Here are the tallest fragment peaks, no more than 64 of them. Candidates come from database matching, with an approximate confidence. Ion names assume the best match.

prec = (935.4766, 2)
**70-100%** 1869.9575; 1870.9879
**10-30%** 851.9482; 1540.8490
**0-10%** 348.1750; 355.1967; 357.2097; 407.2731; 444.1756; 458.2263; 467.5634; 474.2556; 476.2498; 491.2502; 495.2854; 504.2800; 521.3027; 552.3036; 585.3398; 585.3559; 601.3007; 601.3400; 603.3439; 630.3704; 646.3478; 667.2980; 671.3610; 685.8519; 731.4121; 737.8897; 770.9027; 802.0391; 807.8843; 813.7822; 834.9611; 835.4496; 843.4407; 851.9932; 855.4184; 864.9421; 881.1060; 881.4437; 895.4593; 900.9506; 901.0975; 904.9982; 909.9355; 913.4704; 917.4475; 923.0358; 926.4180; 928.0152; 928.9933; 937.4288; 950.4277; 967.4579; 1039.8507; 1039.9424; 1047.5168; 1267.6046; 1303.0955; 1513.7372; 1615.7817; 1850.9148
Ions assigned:
* 1513.7372 = y12
* 731.4121 = b7
* 1267.6046 = y10
* 504.2800 = b5
* 521.3027 = y4
* 357.2097 = b4
* 603.3439 = b6
* 407.2731 = y3
* 855.4184 = y14-H2O(2+)
* 585.3398 = b6-H2O
* 895.4593 = y7
* 807.8843 = y13(2+)
Proposed peptides: {"AALTFVQDENM(+15.99)INFIK": "90%"}
PTMs: oxidation on M11
Monoisotopic mass: 1868.9342 Da
Share of listed intensity explained: 12%
Species: Bos taurus
Observed mass: 1868.939 Da

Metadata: The material is from Bos taurus. Sample details: material: feces; setting: rewilded free-ranging herd, forest and coastal foraging; extract: microbial cell protein, in-gel tryptic digest. Cleavage enzyme: trypsin. MS/MS acquired on timsTOF Pro.